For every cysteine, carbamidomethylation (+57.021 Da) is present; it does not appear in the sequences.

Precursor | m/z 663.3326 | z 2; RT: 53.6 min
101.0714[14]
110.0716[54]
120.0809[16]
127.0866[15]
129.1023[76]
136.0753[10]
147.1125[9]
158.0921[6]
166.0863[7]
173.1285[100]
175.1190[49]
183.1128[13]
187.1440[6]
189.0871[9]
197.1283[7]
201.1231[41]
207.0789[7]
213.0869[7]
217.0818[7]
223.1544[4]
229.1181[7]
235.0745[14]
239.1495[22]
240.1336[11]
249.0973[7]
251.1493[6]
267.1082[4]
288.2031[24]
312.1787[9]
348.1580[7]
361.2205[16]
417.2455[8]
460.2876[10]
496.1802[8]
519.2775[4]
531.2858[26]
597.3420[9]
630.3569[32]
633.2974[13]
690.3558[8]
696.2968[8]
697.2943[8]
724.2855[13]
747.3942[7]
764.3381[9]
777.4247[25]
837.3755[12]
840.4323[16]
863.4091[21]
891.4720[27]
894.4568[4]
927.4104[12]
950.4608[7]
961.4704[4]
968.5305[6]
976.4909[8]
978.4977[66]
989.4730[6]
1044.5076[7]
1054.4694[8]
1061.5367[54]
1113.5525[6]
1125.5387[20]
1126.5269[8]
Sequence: TVM(+15.99)SNFVNELR - 0.99
Modified residues: oxidation on M3; Elemental formula: C56H92N16O19S; Monoisotopic mass: 1324.6445 Da; Precursor error: +4.6 ppm; Share of listed intensity explained: 51%; Protein: NTR domain-containing protein (DPMN_187031, A0A9D4DN93); Organism: Dreissena polymorpha; Neutral mass: 1324.651 Da; Order not shown by the fragments: T1-V2
Peaks accounted for: y1 (175.1190), y2 (288.2031), y3 (417.2455), y4 (531.2858), y5 (630.3569), y6 (777.4247), y7 (891.4720), y8 (978.4977), y9 (1125.5387), b2 (201.1231), b3 (348.1580), b6 (696.2968), y1-NH3 (158.0921), y8-NH3 (961.4704), y9-CH4SO (1061.5367), b2-H2O (183.1128), a2 (173.1285), int. M(+15.99)S-CO (207.0789), int. M(+15.99)S (235.0745), imm(F) (120.0809)

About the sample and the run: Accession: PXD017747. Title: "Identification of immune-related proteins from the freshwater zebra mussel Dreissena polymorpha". Biological source: Dreissena polymorpha. The protease here was trypsin. What were the spectra measured on? Q Exactive HF.